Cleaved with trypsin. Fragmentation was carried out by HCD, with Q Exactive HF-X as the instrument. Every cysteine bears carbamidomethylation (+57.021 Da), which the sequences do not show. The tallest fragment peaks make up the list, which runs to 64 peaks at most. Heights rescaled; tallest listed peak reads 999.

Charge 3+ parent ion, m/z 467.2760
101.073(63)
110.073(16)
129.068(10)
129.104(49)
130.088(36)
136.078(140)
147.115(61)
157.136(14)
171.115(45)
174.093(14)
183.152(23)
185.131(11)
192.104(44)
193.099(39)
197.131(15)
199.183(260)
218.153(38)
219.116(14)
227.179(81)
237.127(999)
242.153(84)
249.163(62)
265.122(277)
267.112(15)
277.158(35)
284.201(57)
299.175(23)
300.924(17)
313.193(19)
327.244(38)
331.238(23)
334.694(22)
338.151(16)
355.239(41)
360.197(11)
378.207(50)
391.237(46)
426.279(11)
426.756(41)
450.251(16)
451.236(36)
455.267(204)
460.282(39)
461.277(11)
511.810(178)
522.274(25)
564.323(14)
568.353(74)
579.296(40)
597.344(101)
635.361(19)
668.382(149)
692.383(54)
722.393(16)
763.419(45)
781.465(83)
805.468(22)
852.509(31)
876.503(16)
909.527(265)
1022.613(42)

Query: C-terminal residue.
Lysine (K).

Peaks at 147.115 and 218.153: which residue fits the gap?
The spacing comes out at 71.038. That corresponds to alanine (A), residue mass 71.037.

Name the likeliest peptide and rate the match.
TYLLGALAHELAK (99%)

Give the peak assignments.
mz,ion
147.115,y1
218.153,y2
331.238,y3
460.282,y4
597.344,y5
299.175,y5²⁺
668.382,y6
334.694,y6²⁺
781.465,y7
391.237,y7²⁺
852.509,y8
426.756,y8²⁺
909.527,y9
455.267,y9²⁺
1022.613,y10
511.810,y10²⁺
568.353,y11²⁺
265.122,b2
378.207,b3
129.104,y1-H2O
130.088,y1-NH3
360.197,b3-H2O
237.127,a2
461.277,precursor-H2O³⁺
101.073,int GA-CO
129.068,int GA
157.136,int AL-CO
171.115,int LG
185.131,int AL
199.183,int LL-CO
227.179,int LL
242.153,int LGA
249.163,int YL-CO
267.112,int HE
277.158,int YL
284.201,int LLG
313.193,int GALA
338.151,int AHE
355.239,int LLGA
451.236,int LAHE
110.073,imm H
136.078,imm Y